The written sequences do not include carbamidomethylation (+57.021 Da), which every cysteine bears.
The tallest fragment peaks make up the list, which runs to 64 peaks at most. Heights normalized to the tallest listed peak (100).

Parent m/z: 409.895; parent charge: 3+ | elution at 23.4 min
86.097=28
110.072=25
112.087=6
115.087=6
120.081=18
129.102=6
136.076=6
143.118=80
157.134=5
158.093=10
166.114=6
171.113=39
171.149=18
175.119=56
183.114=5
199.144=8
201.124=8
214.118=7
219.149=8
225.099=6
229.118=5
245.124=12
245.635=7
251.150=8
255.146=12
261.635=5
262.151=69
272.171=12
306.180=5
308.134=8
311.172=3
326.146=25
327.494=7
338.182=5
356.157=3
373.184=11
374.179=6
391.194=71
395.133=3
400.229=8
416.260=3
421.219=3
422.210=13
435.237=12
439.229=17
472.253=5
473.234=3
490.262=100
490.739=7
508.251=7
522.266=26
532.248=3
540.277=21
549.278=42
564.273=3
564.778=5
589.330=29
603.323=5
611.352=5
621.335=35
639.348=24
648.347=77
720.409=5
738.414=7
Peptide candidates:
- TSHITVVVESR (prob. 0.99)
Formula: C52H90N16O18 | From protein: Large ribosomal subunit protein uL22 (rplV, Q0RRR6) | Organism: Frankia alni | Neutral mass: 1226.663 Da | Order not fixed by the main ion series: T1-H3
Marked peaks: 86.10 is immonium L/I; 110.07 is immonium H; 112.09 is immonium R-NH3; 158.09 is y1-NH3; 171.15 is internal-VV-CO; 175.12 is y1; 183.11 is internal-TV-H2O; 199.14 is internal-VV; 201.12 is internal-TV; 225.10 is internal-SH; 229.12 is internal-VE; 245.12 is y2-NH3; 245.64 is y4(2+); 251.15 is internal-HI; 261.64 is b5-H2O(2+); 262.15 is y2; 308.13 is b3-H2O; 311.17 is b6-H2O(2+); 326.15 is b3; 338.18 is internal-SHI; 373.18 is y3-H2O; 391.19 is y3; 421.22 is b4-H2O; 439.23 is b4; 472.25 is y4-H2O; 473.23 is y4-NH3; 490.26 is y4; 522.27 is b5-H2O; 540.28 is b5; 589.33 is y5; 611.35 is a6; 621.34 is b6-H2O; 639.35 is b6; 720.41 is b7-H2O; 738.41 is b7

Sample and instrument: The sample comes from Frankia alni ACN14a. Sample details: strain: ACN14a. The peptides result from digestion with trypsin. MS/MS acquired on Q Exactive.